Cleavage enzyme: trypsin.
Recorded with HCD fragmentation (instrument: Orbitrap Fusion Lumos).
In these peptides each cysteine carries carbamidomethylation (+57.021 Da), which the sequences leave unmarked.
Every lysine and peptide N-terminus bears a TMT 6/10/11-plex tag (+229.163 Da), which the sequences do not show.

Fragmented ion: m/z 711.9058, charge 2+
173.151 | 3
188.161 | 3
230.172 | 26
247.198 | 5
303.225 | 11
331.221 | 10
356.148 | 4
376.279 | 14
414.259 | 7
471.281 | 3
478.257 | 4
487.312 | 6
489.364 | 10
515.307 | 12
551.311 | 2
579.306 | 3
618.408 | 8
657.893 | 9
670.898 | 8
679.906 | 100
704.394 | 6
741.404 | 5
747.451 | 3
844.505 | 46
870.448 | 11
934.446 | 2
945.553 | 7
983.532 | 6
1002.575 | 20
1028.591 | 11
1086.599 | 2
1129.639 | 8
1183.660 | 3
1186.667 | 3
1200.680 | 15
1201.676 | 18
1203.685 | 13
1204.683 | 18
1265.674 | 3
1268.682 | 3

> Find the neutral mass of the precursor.
Subtract 1.00728 from the m/z and multiply the result by 2: 1421.797 Da.

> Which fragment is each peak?
376.279 [y1], 489.364 [y2], 618.408 [y3], 747.451 [y4], 844.505 [y5], 945.553 [y6], 331.221 [b1], 478.257 [b2], 579.306 [b3], 934.446 [b6], 1028.591 [y7-CH4SO], 414.259 [b2-CH4SO], 515.307 [b3-CH4SO], 741.404 [b5-CH4SO], 870.448 [b6-CH4SO], 983.532 [b7-CH4SO], 303.225 [a1], 551.311 [a3], 679.906 [parent-CH4SO²⁺], 356.148 [internal-PEE], 230.172 [cleaved tag]

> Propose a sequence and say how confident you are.
TM(ox)TPEELK
How sure: near certain

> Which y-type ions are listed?
y1, y2, y3, y4, y5 and y6.

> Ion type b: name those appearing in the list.
b1, b2, b3 and b6.